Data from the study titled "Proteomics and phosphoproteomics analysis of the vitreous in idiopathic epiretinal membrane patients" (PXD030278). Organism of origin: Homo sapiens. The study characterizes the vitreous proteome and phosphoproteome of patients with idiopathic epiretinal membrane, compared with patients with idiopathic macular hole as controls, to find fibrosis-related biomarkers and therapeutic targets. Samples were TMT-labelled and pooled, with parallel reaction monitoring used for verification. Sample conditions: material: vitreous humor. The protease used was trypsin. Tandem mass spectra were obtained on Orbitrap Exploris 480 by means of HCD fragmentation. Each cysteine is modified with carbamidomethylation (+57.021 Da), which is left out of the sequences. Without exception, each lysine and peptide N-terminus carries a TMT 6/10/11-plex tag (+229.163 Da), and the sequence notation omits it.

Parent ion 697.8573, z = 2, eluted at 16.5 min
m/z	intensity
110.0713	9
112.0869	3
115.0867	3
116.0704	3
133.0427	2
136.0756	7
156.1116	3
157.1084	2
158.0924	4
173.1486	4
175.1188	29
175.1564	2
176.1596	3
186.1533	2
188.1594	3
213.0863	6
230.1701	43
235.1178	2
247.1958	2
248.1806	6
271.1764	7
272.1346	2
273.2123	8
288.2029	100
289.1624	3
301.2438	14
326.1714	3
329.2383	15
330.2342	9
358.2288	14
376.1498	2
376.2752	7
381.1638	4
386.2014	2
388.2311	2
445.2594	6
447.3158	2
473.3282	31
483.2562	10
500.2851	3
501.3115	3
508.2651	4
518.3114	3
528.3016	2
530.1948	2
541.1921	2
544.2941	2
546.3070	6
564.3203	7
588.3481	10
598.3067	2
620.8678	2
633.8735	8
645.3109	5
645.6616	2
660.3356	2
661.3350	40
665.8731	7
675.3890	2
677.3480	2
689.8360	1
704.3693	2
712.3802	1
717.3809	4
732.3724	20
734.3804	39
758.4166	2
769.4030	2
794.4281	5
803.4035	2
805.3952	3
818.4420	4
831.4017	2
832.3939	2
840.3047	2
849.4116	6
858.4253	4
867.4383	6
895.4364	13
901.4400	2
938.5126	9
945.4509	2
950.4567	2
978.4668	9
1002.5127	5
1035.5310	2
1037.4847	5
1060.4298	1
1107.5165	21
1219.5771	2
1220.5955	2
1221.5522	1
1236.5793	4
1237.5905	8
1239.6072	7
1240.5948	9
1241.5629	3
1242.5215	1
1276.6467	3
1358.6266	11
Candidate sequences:
1. QSTN[Deamidated]AYPDLR | secure, 99%
Modifications: deamidation on N4 | Theoretical neutral mass: 1393.7040 Da | Precursor error: -2.9 ppm | Share of listed intensity explained: 58% | Organism: Homo sapiens | Neutral mass: 1393.700 Da | Residues the ladder does not order: P7-D8
Fragment matches: 175.12 [y1], 288.20 [y2], 500.29 [y4], 734.38 [y6], 849.41 [y7], 950.46 [y8], 1037.48 [y9], 358.23 [b1], 445.26 [b2], 546.31 [b3], 661.34 [b4], 732.37 [b5], 895.44 [b6], 1107.52 [b8], 1220.60 [b9], 157.11 [y1-H2O], 158.09 [y1-NH3], 271.18 [y2-NH3], 386.20 [y3-NH3], 483.26 [y4-NH3], 831.40 [y7-H2O], 528.30 [b3-H2O], 330.23 [a1], 518.31 [a3], 867.44 [a6], 213.09 [internal-PD], 326.17 [internal-PDL], 376.15 [internal-YPD], 112.09 [R-NH3 immonium], 136.08 [Y immonium], 230.17 [cleaved tag]